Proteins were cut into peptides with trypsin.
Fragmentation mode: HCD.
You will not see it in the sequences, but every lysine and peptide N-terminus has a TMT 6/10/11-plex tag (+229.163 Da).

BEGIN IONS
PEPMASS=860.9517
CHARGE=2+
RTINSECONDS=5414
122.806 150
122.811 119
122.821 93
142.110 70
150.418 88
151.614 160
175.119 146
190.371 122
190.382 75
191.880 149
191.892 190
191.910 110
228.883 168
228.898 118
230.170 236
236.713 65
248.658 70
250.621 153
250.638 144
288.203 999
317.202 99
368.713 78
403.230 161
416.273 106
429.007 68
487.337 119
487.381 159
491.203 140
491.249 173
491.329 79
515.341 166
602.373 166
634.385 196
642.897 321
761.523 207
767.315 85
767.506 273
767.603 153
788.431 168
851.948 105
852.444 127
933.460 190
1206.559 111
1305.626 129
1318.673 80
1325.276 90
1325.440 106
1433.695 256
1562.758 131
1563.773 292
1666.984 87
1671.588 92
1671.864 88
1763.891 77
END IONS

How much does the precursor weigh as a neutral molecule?
Subtract 1.00728 from the m/z and multiply the result by 2: 1719.889 Da.

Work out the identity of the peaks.
175.119 -> y1 +R | 288.203 -> y2 +I | 403.230 -> y3 +D | 933.460 -> y8 | 1206.559 -> y11 +SAD | 1305.626 -> y12 +V | 317.202 -> b1 +S | 416.273 -> b2 +V | 515.341 -> b3 +V | 602.373 -> b4 +S | 788.431 -> b6 +AD | 1318.673 -> b11 | 1433.695 -> b12 +D | 487.337 -> a3 | 851.948 -> parent-H2O(2+) | 852.444 -> parent-NH3(2+) | 230.170 -> tag ion

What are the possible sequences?
SVVSADSNLTDDIR
Probability: 0.99

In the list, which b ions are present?
b1, b2, b3, b4, b6, b11 and b12.

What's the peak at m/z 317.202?
m/z 317.202, ion b1, the first residue (S), charge 1+.

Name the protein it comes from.
M13 family peptidase (CYJ91_03940, A0AAP8LX46), residues 29 to 42; the same sequence is also encoded elsewhere (other genes: 3).